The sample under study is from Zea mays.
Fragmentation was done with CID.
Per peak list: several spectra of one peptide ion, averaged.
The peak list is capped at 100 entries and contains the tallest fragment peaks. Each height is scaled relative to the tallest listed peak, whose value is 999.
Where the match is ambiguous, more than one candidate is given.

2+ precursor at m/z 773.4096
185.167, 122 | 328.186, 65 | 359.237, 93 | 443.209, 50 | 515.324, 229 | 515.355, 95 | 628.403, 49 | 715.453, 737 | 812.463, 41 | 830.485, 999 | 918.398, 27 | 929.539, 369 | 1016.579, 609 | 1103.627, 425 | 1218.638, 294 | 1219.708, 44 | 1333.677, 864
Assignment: VLDDSSVDSIGVALR (secure, 99%)
Modifications: none; Molecular formula: C65H112N18O25; Bonds covered: 10 of 14; Order not fixed by the main ion series: V1-L2, G11-V12, A13-R15
Fragment matches: 359.24 [y3]; 515.32 [y5]; 628.40 [y6]; 715.45 [y7]; 830.49 [y8]; 929.54 [y9]; 1016.58 [y10]; 1103.63 [y11]; 1218.64 [y12]; 1333.68 [y13]; 328.19 [b3]; 443.21 [b4]; 918.40 [b9]; 812.46 [y8-H2O]; 185.17 [a2]